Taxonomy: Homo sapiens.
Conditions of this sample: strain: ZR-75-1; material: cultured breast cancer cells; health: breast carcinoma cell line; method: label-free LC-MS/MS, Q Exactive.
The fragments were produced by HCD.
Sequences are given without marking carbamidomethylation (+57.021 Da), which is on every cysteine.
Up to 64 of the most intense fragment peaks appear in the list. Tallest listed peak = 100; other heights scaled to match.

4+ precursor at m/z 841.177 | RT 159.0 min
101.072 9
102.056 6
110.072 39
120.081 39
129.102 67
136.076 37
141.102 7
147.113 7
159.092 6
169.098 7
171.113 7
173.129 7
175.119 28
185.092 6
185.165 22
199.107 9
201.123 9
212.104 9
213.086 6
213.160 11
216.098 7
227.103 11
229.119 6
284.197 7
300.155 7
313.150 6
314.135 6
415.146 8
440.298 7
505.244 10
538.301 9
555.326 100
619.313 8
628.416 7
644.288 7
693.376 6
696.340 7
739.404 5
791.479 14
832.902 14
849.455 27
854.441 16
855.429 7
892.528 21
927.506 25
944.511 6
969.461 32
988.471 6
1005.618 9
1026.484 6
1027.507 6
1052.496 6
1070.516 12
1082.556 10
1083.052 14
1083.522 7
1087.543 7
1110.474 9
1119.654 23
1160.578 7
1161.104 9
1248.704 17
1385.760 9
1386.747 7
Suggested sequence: RVLADPSDDTKGFFDPNTHENLTYVQLLR (prob. 99%)
Elemental formula: C149H229N41O48 | Monoisotopic mass: 3360.6739 Da | Protein match: Epiplakin (EPPK1, P58107) | Organism: Homo sapiens | Observed mass: 3360.679 Da
Identified fragments: 101.072: Imm-Q, 102.056: Imm-E, 110.072: Imm-H, 120.081: b2-NH3++, 136.076: Imm-Y, 175.119: y1+, 185.092: PS internal, 185.165: VL-CO internal, 212.104: PN internal, 213.086: DP internal, 213.160: VL internal, 216.098: NT internal, 284.197: VLA internal, 300.155: LAD internal, 313.150: PNT internal, 415.146: DPSD internal, 440.298: b4+, 538.301: b5-NH3+, 555.326: b5+, 619.313: b12-H2O++, 628.416: y5+, 644.288: PSDDTK internal, 693.376: y11++, 739.404: b7+, 791.479: y6+, 832.902: b15++, 849.455: y14++, 854.441: b8+, 892.528: y7+, 969.461: b9+, 1005.618: y8+, 1052.496: b10-H2O+, 1070.516: b10+, 1082.556: y18++, 1083.052: y18++ 13C, 1119.654: y9+, 1248.704: y10+, 1385.760: y11+